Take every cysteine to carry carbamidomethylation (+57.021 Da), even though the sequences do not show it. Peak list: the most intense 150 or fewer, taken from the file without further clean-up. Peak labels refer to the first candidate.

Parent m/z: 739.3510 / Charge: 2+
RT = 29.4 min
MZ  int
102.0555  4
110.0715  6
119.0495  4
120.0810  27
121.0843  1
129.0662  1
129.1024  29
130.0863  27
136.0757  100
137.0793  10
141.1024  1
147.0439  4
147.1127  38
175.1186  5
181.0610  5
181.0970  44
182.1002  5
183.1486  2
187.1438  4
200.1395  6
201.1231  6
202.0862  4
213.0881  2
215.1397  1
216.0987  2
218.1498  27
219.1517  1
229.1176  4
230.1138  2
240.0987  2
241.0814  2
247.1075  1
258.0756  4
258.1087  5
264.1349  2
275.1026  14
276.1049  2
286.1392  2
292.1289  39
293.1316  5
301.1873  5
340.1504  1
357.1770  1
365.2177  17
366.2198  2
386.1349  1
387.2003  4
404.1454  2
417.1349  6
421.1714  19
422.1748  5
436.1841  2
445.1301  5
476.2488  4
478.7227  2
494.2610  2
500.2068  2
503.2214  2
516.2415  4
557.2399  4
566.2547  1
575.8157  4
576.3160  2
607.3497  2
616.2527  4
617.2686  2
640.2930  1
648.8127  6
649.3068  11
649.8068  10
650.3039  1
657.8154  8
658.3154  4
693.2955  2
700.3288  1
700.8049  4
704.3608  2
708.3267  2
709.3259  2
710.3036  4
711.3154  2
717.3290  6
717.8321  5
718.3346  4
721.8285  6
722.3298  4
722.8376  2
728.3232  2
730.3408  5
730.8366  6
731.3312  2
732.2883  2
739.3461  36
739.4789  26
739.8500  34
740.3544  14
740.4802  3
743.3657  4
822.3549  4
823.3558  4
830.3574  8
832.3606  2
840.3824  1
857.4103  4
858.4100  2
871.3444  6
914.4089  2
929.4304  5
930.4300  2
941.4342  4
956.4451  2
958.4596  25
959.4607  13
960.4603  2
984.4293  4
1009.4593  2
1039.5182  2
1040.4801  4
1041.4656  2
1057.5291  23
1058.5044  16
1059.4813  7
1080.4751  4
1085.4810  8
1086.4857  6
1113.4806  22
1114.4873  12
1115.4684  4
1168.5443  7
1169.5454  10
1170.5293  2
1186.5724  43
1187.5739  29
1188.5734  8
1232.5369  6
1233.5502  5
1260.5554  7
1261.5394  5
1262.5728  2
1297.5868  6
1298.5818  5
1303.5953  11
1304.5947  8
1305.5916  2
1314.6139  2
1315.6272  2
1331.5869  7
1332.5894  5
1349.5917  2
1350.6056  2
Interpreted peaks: no ion series assigned
First choice: no reliable match
Measured neutral mass: 1476.687 Da

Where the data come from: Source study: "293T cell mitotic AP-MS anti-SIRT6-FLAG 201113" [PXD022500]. The sample is from Homo sapiens. Conditions of this sample: strain: HEK293T; material: cells; treatment: paclitaxel (mitotic arrest); time: mitosis; medium: DMEM with 10% fetal bovine serum; extract: anti-FLAG immunoprecipitation, in-gel digest. The enzyme used for digestion was trypsin. Fragment spectra were generated by HCD and measured on Q Exactive HF.